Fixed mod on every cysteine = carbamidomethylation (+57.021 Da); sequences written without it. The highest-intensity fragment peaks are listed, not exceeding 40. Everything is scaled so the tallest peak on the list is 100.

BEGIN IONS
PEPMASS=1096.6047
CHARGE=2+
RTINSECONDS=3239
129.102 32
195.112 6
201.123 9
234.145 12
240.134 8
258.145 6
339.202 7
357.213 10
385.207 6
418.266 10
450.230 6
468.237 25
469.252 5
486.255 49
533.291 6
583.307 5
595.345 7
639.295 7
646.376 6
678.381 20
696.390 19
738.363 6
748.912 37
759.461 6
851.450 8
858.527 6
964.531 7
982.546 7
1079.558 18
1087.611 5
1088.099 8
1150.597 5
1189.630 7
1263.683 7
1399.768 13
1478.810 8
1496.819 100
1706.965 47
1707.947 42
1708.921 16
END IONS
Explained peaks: y14 at 1496.819; b4 at 486.255; y16 at 1706.965; y14^2 at 748.912; y1-H2O at 129.102; b6-H2O at 678.381; b6 at 696.390; y13 at 1399.768; y2 at 234.145; b3 at 357.213; y4 at 418.266; a2 at 201.123; precursor-NH3^2 at 1088.099; y14-H2O at 1478.810; internal KE-H2O at 240.134; b3-H2O at 339.202; y18^2 at 982.546; y11 at 1189.630; internal PPLSED at 639.295; y8 at 858.527; y7 at 759.461; y5 at 533.291; internal KE at 258.145; y6 at 646.376; internal PP at 195.112; b5 at 583.307
ID: EVKEPLPPLSEDVLLDALSK
Match confidence: almost certain
PTMs: none
Formula: C99H166N22O33
Precursor mass error: -1.8 ppm
Bond coverage: 13 of 19
Neutral mass: 2191.195 Da

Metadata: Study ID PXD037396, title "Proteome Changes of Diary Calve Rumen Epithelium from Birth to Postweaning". The sample material stems from Bos taurus. Experimental condition: strain: Holstein; material: rumen epithelium. Peptides were produced with trypsin as the protease. Spectra from Q Exactive HF, fragmentation method HCD.